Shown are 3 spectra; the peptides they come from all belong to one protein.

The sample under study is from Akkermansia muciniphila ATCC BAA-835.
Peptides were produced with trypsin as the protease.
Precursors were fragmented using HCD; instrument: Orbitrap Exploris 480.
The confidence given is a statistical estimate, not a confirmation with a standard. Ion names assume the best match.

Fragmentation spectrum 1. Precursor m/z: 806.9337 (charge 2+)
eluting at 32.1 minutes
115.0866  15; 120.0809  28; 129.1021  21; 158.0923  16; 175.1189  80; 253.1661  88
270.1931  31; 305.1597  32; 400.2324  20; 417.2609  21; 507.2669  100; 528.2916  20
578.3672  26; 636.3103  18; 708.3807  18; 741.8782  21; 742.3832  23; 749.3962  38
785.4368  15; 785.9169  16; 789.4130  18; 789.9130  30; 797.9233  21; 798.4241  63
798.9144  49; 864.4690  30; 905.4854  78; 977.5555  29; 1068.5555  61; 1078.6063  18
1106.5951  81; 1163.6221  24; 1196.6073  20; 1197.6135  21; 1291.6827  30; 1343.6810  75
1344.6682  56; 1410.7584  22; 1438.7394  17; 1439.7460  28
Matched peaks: 175.1189 y1, 507.2669 y4, 636.3103 y5, 749.3962 y6, 905.4854 y8, 1068.5555 y9, 1196.6073 y10, 1343.6810 y11, 270.1931 b2, 417.2609 b3, 708.3807 b5, 864.4690 b7, 977.5555 b8, 1106.5951 b9, 1163.6221 b10, 1291.6827 b11, 1438.7394 b12, 158.0923 y1-NH3, 305.1597 y2-NH3, 741.8782 y12-NH3²⁺, 253.1661 b2-NH3, 400.2324 b3-NH3, 528.2916 b4-NH3, 1078.6063 a9, 1410.7584 a12, 797.9233 precursor-H2O²⁺, 798.4241 precursor-NH3²⁺, 120.0809 immonium F, 742.3832 y12-NH3²⁺+i, 1197.6135 y10+i, 1439.7460 b12+i
Putative peptide: LRFQYGVLEGQFR
Reliability: 99%

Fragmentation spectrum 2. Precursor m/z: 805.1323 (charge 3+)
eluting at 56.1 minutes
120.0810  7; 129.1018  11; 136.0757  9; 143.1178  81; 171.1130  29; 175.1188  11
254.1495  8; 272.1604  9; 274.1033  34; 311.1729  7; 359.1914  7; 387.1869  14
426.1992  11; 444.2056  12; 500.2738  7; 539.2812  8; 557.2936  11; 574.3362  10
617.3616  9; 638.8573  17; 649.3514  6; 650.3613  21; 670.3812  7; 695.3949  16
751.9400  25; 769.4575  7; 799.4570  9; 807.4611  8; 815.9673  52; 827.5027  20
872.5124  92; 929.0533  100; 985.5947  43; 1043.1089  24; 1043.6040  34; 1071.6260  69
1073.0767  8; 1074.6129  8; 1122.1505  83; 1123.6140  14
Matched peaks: 175.1188 y1, 650.3613 y5, 574.3362 y9²⁺, 638.8573 y10²⁺, 695.3949 y11²⁺, 751.9400 y12²⁺, 815.9673 y13²⁺, 872.5124 y14²⁺, 929.0533 y15²⁺, 985.5947 y16²⁺, 1043.1089 y17²⁺, 1071.6260 y18²⁺, 1122.1505 y19²⁺, 171.1130 b2, 272.1604 b3, 444.2056 b5, 557.2936 b6, 670.3812 b7, 807.4611 y13-NH3²⁺, 254.1495 b3-H2O, 311.1729 b4-H2O, 426.1992 b5-H2O, 539.2812 b6-H2O, 143.1178 a2, 799.4570 precursor-NH3³⁺, 274.1033 internal TGD, 387.1869 internal ITGD, 136.0757 immonium Y, 1043.6040 y17²⁺+i
Putative peptide: GITGDILLQLLELRLDNVVYR
Reliability: 99%

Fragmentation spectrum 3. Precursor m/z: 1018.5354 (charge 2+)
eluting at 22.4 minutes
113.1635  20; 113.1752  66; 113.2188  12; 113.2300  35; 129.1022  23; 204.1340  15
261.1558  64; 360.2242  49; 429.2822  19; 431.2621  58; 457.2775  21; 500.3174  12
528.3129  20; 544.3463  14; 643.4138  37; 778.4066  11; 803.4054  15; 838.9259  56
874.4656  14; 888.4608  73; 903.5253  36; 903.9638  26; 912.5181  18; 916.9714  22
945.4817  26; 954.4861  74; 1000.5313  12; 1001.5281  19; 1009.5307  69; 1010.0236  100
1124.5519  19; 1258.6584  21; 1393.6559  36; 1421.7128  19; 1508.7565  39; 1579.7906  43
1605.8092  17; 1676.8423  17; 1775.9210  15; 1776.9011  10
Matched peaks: 204.1340 y2, 261.1558 y3, 360.2242 y4, 431.2621 y5, 544.3463 y6, 643.4138 y7, 912.5181 y10, 1258.6584 y13, 1421.7128 y14, 1508.7565 y15, 1579.7906 y16, 903.9638 y18²⁺, 954.4861 y19²⁺, 457.2775 b4, 528.3129 b5, 778.4066 b7, 1124.5519 b10, 1393.6559 b13, 1605.8092 b15, 803.4054 b15²⁺, 1676.8423 b16, 838.9259 b16²⁺, 1775.9210 b17, 888.4608 b17²⁺, 916.9714 b18²⁺, 945.4817 b19²⁺, 129.1022 y1-H2O, 429.2822 a4, 500.3174 a5, 1009.5307 precursor-H2O²⁺, 1010.0236 precursor-NH3²⁺
Putative peptide: KTNIASYSCRPGDVIAVGGK
Reliability: 99%

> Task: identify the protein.
Small ribosomal subunit protein uS4 (rpsD, B2UNG3).

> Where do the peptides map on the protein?
LRFQYGVLEGQFR (58-70), GITGDILLQLLELRLDNVVYR (81-101), KTNIASYSCRPGDVIAVGGK (126-145).

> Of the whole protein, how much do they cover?
The protein has 203 residues and they cover 54 of them (27%).